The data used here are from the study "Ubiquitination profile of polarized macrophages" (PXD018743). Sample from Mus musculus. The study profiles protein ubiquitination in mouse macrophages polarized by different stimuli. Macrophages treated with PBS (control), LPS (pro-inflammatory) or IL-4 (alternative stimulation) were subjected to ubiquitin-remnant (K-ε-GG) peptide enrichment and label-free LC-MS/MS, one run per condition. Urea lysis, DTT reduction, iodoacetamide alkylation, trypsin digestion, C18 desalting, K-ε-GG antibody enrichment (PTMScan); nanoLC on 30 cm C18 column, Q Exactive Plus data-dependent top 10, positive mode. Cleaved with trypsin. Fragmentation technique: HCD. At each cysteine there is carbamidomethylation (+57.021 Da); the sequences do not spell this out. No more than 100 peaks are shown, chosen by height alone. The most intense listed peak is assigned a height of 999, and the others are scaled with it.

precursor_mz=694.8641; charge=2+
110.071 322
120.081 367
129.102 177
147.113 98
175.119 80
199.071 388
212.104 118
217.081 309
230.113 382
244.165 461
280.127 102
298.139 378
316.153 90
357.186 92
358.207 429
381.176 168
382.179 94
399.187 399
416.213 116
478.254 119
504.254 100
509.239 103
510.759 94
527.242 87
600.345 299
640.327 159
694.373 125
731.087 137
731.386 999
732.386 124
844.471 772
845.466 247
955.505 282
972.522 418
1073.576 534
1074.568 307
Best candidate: ESVTQIMK[GG]NPK - 99%
PTMs: a diglycine remnant of ubiquitin on K8
Calculated mass: 1387.7129 Da
Mass error: +0.5 ppm
Backbone bonds with an ion: 9 of 10
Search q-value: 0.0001
Source protein: Sphingosine-1-phosphate lyase 1 (Sgpl1, Q8R0X7)
Protein positions: 506-516
Protein's organism: Mus musculus
Neutral mass: 1387.714 Da
Identified fragments:
129.10,y1-H2O
147.11,y1
199.07,b2-H2O
212.10,NP internal
217.08,b2
230.11,TQ internal
244.17,y2
298.14,b3-H2O
316.15,b3
357.19,K[GG]N internal
358.21,y3
399.19,b4-H2O
416.21,SVTQ internal
478.25,y7-NH3++
527.24,b5-H2O
600.35,y4
640.33,b6-H2O
731.39,y5
732.39,y5 13C
844.47,y6
955.51,y7-NH3
972.52,y7
1073.58,y8